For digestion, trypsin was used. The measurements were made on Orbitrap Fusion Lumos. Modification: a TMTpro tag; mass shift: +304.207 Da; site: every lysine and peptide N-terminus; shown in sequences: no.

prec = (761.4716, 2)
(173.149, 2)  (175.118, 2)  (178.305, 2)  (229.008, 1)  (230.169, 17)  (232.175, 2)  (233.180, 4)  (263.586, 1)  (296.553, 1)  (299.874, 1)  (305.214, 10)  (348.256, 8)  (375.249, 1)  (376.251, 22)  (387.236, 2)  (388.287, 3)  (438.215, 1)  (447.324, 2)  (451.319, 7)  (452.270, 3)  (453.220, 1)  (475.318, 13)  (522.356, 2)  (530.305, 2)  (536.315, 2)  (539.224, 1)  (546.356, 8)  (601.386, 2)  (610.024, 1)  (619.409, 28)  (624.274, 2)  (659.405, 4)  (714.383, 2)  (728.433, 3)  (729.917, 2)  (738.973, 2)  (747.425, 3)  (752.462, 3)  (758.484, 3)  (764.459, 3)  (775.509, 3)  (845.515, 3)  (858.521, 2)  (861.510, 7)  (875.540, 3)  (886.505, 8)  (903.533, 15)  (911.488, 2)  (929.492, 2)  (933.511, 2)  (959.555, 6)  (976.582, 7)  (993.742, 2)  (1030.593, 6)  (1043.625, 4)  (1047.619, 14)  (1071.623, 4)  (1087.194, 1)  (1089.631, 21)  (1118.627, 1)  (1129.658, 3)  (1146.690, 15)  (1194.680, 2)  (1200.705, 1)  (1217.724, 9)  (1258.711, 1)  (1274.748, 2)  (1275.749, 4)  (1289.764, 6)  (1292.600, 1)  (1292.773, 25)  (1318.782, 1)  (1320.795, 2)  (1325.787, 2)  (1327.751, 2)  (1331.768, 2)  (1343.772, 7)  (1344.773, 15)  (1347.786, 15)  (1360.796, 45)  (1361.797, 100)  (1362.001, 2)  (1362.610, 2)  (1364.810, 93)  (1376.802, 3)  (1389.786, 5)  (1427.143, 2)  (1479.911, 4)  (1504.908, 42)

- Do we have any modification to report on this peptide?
  None.

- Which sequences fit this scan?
  AVANSRPAK
ID confidence: 99%
Other possibilities: none

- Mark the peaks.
  305.214 (intact tag); 348.256 (a1); 376.251 (b1); 447.324 (a2); 451.319 (y1); 452.270 (b6++); 475.318 (b2); 522.356 (y2); 536.315 (b8++); 546.356 (b3); 619.409 (y3); 747.425 (b5); 752.462 (parent-H2O++); 758.484 (y4-NH3); 775.509 (y4); 845.515 (y5-NH3); 875.540 (a6); 886.505 (b6-NH3); 903.533 (b6); 959.555 (y6-NH3); 976.582 (y6); 1030.593 (y7-NH3); 1043.625 (a8); 1047.619 (y7); 1071.623 (b8); 1129.658 (y8-NH3); 1146.690 (y8)